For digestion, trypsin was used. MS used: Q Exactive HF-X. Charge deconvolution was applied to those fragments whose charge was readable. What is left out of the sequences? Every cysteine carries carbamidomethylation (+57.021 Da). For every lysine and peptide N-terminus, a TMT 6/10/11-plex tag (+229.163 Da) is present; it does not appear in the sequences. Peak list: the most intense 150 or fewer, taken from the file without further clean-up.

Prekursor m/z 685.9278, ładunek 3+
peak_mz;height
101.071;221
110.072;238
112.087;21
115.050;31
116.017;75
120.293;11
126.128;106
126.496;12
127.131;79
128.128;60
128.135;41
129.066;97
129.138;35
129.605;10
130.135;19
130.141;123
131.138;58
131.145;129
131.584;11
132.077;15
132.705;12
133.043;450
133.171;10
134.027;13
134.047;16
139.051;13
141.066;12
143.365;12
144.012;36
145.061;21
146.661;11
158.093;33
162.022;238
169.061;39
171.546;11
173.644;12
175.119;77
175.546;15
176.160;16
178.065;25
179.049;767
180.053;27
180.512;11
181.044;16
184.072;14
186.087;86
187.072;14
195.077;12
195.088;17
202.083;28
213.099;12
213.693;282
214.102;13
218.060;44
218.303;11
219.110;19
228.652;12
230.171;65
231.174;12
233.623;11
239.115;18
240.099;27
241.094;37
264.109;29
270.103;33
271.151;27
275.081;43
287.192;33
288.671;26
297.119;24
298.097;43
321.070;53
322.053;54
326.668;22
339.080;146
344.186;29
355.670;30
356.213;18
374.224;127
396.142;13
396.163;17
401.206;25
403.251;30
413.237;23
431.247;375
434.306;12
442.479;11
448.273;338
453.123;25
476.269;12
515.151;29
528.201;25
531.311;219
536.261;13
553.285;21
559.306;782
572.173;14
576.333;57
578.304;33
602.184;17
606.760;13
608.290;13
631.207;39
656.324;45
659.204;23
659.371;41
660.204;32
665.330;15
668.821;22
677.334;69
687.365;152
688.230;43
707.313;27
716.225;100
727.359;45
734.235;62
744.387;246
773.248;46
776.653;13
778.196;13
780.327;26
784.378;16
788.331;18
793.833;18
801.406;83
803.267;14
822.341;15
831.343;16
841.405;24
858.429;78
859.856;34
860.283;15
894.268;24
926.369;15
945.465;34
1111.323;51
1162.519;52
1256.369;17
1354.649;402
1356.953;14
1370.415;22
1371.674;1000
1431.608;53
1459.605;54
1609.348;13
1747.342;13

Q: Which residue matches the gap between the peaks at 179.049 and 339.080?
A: Measured gap 160.031 versus residue mass 160.031: a match to cysteine (C) with carbamidomethylation.

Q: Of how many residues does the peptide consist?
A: The peptide is 19 residues long.

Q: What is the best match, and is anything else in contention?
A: {"GSGQQGGGSGCCHGSGGCC": 0.99}

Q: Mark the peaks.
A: 101.071 [immonium Q] | 110.072 [immonium H] | 126.128 [tag reporter] | 127.131 [tag reporter] | 128.128 [tag reporter] | 128.135 [tag reporter] | 129.138 [tag reporter] | 130.135 [tag reporter] | 130.141 [tag reporter] | 131.138 [tag reporter] | 131.145 [tag reporter] | 133.043 [immonium C(cam)] | 134.047 [immonium C(cam) isotope] | 179.049 [y1] | 180.053 [y1 isotope] | 184.072 [internal-GGS-H2O] | 202.083 [internal-GGS] | 230.171 [whole tag] | 231.174 [whole tag isotope] | 275.081 [internal-GGC] | 287.192 [b1] | 321.070 [y2-H2O] | 339.080 [y2] | 356.213 [b2-H2O] | 374.224 [b2] | 403.251 [a3] | 413.237 [b3-H2O] | 431.247 [b3] | 453.123 [y4] | 515.151 [internal-GCCH] | 531.311 [a4] | 559.306 [b4] | 716.225 [y7-H2O] | 727.359 [b6-NH3] | 734.235 [y7] | 744.387 [b6] | 784.378 [b7-NH3] | 801.406 [b7] | 841.405 [b8-NH3] | 858.429 [b8] | 894.268 [y8] | 945.465 [b9] | 1111.323 [y10] | 1162.519 [b11] | 1431.608 [a13] | 1459.605 [b13]

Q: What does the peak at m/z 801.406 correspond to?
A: Ion: b7. m/z: 801.406. Corresponds to the first 7 residues (GSGQQGG), charge 1+.